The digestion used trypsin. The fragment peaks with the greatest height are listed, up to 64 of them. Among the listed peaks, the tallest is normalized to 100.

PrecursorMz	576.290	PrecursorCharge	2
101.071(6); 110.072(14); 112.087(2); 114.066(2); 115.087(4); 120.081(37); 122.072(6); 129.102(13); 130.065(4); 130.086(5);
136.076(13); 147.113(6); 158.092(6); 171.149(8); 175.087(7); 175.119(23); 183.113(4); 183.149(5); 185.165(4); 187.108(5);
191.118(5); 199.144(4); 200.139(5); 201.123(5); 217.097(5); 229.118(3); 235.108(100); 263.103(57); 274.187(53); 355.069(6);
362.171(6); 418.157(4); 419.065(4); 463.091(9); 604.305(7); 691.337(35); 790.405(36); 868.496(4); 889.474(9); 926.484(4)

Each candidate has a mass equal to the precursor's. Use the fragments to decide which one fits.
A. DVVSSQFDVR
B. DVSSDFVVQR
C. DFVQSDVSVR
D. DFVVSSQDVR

D (DFVVSSQDVR). Series b and y, matched ions: 2 for A, 1 for B, 6 for C and 8 for D.

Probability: 0.99
Labelled peaks: 175.12 (y1) | 274.19 (y2) | 604.31 (y5) | 691.34 (y6) | 790.41 (y7) | 889.47 (y8) | 263.10 (b2) | 362.17 (b3) | 158.09 (y1-NH3) | 235.11 (a2) | 171.15 (VV-CO internal) | 187.11 (VS internal) | 199.14 (VV internal) | 418.16 (SSQD internal) | 101.07 (Q immonium) | 112.09 (R-NH3 immonium) | 120.08 (F immonium)